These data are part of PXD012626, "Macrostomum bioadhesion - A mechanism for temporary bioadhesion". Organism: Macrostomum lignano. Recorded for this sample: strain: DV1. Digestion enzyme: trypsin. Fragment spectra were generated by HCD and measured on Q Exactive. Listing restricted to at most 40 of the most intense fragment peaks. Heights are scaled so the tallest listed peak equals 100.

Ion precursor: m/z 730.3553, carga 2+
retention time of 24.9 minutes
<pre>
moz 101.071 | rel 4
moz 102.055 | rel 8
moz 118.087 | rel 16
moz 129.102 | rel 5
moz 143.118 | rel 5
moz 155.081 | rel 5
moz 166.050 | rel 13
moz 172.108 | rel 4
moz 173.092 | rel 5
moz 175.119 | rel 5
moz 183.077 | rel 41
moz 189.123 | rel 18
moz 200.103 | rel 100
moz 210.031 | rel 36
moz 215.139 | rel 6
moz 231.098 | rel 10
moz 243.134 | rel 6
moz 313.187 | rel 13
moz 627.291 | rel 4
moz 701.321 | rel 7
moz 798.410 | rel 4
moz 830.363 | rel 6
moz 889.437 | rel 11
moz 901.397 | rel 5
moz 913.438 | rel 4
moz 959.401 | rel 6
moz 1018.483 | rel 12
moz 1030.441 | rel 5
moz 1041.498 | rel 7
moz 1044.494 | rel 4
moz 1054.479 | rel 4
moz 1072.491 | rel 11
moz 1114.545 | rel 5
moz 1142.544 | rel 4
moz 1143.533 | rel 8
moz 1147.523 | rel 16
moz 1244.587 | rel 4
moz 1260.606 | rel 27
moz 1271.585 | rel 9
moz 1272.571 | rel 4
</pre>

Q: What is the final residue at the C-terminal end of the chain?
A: Valine, symbol V.

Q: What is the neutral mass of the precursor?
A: 1458.696 Da, which is the difference m/z − 1.00728 multiplied by 2.

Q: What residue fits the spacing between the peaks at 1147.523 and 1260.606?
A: Difference 113.083, in line with leucine or isoleucine (L/I) (residue mass 113.084).

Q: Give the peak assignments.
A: [(101.071, "imm Q"), (102.055, "imm E"), (118.087, "y1"), (172.108, "a2"), (183.077, "b2-17"), (189.123, "y2"), (200.103, "b2"), (215.139, "internal LE-28"), (231.098, "internal TE"), (243.134, "internal LE"), (313.187, "b3"), (627.291, "b11-18(2+)"), (798.410, "b7"), (889.437, "y8"), (913.438, "b8"), (1018.483, "y9"), (1041.498, "b9"), (1114.545, "a10"), (1142.544, "b10"), (1147.523, "y10"), (1260.606, "y11"), (1271.585, "b11")]

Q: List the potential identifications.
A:
1) AQLEEARDQTEAV (confidence 99%)